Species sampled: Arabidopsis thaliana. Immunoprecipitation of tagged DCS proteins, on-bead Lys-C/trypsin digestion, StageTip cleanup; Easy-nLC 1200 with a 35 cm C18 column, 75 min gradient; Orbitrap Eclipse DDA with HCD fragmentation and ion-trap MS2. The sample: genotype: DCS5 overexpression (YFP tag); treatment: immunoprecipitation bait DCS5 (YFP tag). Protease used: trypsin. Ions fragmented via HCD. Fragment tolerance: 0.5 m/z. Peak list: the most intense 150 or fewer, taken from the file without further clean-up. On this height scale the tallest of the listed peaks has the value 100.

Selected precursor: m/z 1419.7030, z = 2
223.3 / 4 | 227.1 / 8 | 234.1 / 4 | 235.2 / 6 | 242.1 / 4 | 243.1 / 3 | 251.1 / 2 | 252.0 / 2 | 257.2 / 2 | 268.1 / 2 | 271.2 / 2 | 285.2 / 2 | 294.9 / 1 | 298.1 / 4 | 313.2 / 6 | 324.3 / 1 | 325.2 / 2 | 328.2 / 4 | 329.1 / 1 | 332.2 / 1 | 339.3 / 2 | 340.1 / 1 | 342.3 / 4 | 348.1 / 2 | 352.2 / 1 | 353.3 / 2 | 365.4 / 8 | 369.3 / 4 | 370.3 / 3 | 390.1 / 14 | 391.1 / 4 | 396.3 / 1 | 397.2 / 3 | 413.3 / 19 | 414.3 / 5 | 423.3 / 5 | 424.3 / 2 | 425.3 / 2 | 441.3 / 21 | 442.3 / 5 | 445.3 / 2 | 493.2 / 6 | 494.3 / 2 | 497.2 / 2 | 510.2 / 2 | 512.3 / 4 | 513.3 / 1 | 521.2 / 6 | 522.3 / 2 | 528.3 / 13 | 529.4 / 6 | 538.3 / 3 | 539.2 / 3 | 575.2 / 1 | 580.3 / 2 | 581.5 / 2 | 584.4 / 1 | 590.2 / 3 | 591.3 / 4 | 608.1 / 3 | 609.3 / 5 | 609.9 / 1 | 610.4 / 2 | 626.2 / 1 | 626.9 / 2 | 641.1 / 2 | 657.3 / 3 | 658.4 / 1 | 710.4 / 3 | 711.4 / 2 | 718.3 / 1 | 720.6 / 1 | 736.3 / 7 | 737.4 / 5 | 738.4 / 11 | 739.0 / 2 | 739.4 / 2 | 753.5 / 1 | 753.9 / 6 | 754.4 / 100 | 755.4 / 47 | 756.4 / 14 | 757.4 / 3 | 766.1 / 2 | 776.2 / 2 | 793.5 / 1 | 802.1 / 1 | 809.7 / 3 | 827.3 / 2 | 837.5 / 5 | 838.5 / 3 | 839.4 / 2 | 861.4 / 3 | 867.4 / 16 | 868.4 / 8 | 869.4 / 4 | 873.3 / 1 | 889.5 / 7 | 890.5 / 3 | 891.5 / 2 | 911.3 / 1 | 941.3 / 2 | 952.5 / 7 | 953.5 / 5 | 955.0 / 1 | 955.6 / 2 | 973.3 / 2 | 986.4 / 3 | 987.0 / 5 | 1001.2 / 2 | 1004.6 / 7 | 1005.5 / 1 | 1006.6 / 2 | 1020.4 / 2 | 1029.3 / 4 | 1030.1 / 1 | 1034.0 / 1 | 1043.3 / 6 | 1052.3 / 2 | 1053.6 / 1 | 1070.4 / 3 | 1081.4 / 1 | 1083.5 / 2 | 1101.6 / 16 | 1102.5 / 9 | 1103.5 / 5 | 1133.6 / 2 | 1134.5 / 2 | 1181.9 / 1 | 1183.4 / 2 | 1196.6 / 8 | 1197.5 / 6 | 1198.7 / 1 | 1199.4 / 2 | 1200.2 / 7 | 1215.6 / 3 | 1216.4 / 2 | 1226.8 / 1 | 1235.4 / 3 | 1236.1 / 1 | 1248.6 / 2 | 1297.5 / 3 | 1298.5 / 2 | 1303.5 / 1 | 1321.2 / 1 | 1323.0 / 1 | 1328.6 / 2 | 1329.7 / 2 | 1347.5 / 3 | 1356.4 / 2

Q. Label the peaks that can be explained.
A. y2 +SK 234.1 | y4 +YM 528.3 | y5 +E 657.3 | y6 +P 754.4 | y7 +I 867.4 | y8 +H 1004.6 | y9 +P 1101.6 | y10 +N 1215.6 | b3 +KAG 257.2 | b4 +L 370.3 | b5 +A 441.3 | b6 +P 538.3 | b7 +A 609.3 | b8 +E 738.4 | b9 +V 837.5 | b10 +D 952.5 | b12 +ED 1196.6 | y3-NH3 348.1 | y6-H2O 736.3 | y9-H2O 1083.5 | b5-H2O 423.3 | a4 342.3 | a5 413.3 | a8 710.4 | b5 isotope 442.3 | y5 isotope 658.4 | y6 isotope 755.4 | b9 isotope 838.5 | y7 isotope 868.4 | b10 isotope 953.5 | y8 isotope 1005.5 | y9 isotope 1102.5 | y10 isotope 1216.4

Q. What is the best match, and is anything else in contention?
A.
1) KAGLAPAEVDEDGKEINPHIPEYMSK | firm, 99%